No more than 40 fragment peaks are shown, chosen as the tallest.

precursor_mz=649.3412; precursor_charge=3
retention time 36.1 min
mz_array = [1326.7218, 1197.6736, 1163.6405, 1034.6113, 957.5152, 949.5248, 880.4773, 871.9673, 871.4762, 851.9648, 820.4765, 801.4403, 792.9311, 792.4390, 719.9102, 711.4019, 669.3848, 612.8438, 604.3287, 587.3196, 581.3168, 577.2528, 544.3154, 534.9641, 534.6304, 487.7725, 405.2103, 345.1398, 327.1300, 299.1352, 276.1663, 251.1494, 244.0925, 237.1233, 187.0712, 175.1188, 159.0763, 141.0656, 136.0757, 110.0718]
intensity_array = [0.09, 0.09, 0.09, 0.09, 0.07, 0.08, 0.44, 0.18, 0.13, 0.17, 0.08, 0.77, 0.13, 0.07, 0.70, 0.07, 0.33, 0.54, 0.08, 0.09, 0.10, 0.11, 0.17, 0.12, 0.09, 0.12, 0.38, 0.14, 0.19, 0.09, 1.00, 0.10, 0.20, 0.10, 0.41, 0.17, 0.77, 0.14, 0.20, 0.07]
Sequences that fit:
1. DAGTYTLHIIKRGDETR, probability 99%
Theoretical neutral mass: 1945.0017 Da
Error: +0.0 ppm
Share of listed intensity explained: 87%
Bond coverage: 12 of 16
Taxon: Homo sapiens
What each peak is: [(175.1188, "y1"), (276.1663, "y2"), (405.2103, "y3"), (577.2528, "y5"), (487.7725, "y8 2+"), (544.3154, "y9 2+"), (612.8438, "y10 2+"), (669.3848, "y11 2+"), (719.9102, "y12 2+"), (801.4403, "y13 2+"), (851.9648, "y14 2+"), (880.4773, "y15 2+"), (587.3196, "y15 3+"), (187.0712, "b2"), (244.0925, "b3"), (345.1398, "b4"), (957.5152, "y8-NH3"), (604.3287, "y10-NH3 2+"), (711.4019, "y12-NH3 2+"), (792.4390, "y13-H2O 2+"), (792.9311, "y13-NH3 2+"), (871.4762, "y15-H2O 2+"), (871.9673, "y15-NH3 2+"), (327.1300, "b4-H2O"), (159.0763, "a2"), (251.1494, "int(LH)"), (110.0718, "immonium H"), (136.0757, "immonium Y")]

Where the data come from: Organism: Homo sapiens. Proteolytic enzyme: trypsin. Spectra were acquired by HCD fragmentation.